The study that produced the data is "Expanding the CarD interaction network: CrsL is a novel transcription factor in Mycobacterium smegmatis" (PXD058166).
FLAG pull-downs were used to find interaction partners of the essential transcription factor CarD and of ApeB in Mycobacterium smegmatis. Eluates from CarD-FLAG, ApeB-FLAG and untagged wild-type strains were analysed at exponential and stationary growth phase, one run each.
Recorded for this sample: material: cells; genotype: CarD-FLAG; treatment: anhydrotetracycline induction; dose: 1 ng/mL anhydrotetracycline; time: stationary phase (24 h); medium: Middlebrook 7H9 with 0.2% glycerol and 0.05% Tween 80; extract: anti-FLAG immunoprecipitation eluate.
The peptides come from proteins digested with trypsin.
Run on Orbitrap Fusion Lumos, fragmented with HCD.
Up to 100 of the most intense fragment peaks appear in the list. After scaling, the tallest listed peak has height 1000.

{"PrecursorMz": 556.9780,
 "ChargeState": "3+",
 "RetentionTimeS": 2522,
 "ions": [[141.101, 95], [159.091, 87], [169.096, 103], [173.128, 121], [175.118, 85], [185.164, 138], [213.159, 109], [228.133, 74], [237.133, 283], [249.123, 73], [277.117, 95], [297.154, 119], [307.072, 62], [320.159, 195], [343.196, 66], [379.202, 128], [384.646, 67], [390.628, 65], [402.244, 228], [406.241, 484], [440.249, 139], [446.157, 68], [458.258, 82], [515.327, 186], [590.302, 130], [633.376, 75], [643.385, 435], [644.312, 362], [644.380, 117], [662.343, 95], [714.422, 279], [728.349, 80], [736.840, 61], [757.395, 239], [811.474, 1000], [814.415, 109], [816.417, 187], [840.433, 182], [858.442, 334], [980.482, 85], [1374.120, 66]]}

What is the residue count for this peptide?
Length: 14 residues.

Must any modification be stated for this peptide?
No, nothing to report.

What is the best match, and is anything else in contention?
QRFPDLTPAQIINR
Probability correct: 0.99
Runners-up: none in contention

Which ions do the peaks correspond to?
{"int PA-28": 141.10, "int PA": 169.10, "y1": 175.12, "int IN": 228.13, "int PAQ": 297.15, "b6^2+": 379.20, "y3": 402.24, "y7^2+": 406.24, "y4": 515.33, "y5": 643.39, "b5": 644.31, "y6": 714.42, "b6": 757.40, "y7": 811.47, "b7-18": 840.43, "b7": 858.44}

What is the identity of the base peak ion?
m/z 811.474 is labelled y7, which refers to the last 7 residues (PAQIINR), charge 1+.